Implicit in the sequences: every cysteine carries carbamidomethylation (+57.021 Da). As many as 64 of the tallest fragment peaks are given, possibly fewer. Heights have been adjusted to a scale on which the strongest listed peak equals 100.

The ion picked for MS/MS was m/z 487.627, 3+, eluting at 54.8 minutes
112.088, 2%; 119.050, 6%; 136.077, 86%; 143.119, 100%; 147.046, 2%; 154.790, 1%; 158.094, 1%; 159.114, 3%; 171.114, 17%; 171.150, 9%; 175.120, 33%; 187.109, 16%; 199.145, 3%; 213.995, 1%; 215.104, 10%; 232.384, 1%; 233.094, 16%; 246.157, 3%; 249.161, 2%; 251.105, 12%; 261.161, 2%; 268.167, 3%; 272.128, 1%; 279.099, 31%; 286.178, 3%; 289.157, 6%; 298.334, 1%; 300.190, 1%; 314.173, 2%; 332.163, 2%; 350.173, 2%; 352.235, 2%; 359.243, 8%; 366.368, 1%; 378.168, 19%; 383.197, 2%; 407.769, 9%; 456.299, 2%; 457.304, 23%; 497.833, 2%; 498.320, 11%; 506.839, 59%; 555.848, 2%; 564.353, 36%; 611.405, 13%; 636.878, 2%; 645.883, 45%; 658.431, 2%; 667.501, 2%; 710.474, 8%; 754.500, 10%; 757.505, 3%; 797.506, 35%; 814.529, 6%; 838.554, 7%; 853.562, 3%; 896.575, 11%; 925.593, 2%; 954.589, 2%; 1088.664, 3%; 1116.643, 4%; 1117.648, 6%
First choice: GLYDVVSVLRIAR (confidence 99%)
Modifications: none; Elemental formula: C66H113N19O18; Calculated mass: 1459.8511 Da; Intensity explained: 87%; Cleavages seen: 8 of 12; Precursor neutral mass: 1459.859 Da; Order not fixed by the main ion series: G1-L2, S7-R10
Assigned peaks:
  175.12 y(1)
  246.16 y(2)
  359.24 y(3)
  814.53 y(7)
  407.77 y(7) 2+
  457.30 y(8) 2+
  506.84 y(9) 2+
  564.35 y(10) 2+
  645.88 y(11) 2+
  171.11 b(2)
  158.09 y(1)-NH3
  498.32 y(4)-NH3
  611.41 y(5)-NH3
  710.47 y(6)-NH3
  797.51 y(7)-NH3
  896.58 y(8)-NH3
  497.83 y(9)-H2O 2+
  636.88 y(11)-H2O 2+
  143.12 a(2)
  159.11 VS-CO internal
  171.15 VV-CO internal
  187.11 VS internal
  199.15 VV internal
  215.10 DV internal
  251.11 YD-CO internal
  268.17 VVS-H2O internal
  279.10 YD internal
  286.18 VVS internal
  314.17 DVV internal
  378.17 YDV internal
  456.30 SVLR internal
  112.09 Imm-R-NH3
  136.08 Imm-Y

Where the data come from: The sample is from Homo sapiens. enzyme=trypsin. Fragmentation was carried out by HCD.